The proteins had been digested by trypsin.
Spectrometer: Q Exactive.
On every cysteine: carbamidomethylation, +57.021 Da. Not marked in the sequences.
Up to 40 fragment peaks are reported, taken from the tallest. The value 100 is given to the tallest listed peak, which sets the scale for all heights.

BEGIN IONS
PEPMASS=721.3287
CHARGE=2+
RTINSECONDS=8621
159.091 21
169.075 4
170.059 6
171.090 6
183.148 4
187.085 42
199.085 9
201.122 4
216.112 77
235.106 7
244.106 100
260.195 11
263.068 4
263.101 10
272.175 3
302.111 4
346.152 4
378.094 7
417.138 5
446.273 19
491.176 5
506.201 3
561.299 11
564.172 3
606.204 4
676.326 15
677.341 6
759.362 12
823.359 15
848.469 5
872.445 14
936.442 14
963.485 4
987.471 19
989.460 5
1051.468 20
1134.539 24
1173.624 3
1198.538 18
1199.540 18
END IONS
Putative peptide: GWFDLM[Oxidation]DDWLK
Certainty: near certain
Close rivals: none found
Elemental formula: C68H92N14O19S; Calculated mass: 1440.6384 Da; Precursor error: +3.1 ppm; Matched intensity: 81%; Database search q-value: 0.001
Explained peaks: b2 = 244.106; a2 = 216.112; y9-CH4SO = 1134.539; imm. W = 159.091; y8 = 1051.468; y8-CH4SO = 987.471; y3 = 446.273; y9 M+1 = 1199.540; y9 = 1198.538; y6 = 823.359; y5 = 676.326; y7 = 936.442; y7-CH4SO = 872.445; y6-CH4SO = 759.362; y4 = 561.299; y2 = 260.195; int(FD) = 263.101; int(M[Oxidation]DD) = 378.094; int(FD-CO) = 235.106; int(DLM[Oxidation]D) = 491.176; int(DDW) = 417.138; int(M[Oxidation]D) = 263.068; int(DW) = 302.111; b4 = 506.201; int(M[Oxidation]DDW) = 564.172